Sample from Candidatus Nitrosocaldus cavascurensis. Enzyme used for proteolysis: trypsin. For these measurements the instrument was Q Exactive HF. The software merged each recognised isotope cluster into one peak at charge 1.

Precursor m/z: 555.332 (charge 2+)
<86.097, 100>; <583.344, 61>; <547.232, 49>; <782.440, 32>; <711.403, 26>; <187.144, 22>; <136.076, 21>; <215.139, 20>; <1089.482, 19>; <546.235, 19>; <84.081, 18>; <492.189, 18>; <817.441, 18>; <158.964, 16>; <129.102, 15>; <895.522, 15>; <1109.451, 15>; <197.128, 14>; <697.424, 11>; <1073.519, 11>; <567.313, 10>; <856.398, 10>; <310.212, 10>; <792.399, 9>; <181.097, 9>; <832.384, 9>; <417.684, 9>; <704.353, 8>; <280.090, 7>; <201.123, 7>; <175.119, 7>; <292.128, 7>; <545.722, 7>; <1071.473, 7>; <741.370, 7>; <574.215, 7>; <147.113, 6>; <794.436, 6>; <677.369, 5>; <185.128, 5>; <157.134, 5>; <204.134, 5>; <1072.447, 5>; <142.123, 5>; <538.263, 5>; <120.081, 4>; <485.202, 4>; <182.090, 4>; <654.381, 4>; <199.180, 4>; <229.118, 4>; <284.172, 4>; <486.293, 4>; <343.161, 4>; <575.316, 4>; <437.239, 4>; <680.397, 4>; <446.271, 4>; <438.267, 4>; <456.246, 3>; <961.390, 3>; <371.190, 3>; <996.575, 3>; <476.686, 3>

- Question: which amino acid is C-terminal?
  It is lysine (K).

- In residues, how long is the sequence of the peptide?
  Peptide length = 11 residues.

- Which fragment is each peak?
  147.113 y1, 486.293 y4, 583.344 y5, 654.381 y6, 711.403 y7, 782.440 y8, 895.522 y9, 996.575 y10, 215.139 b2, 129.102 y1-H2O, 197.128 b2-H2O, 310.212 b3-H2O, 438.267 b5-H2O, 187.144 a2, 157.134 int. LA-CO, 185.128 int. LA, 437.239 int. PPLE, 84.081 imm. K-NH3, 86.097 imm. L/I

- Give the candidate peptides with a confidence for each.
  ITLAGAPPLEK 99%

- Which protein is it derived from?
  Uncharacterized protein (NCAV_1259, A0A2K5ARZ8), residues 74 to 84.

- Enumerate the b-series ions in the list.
  b2.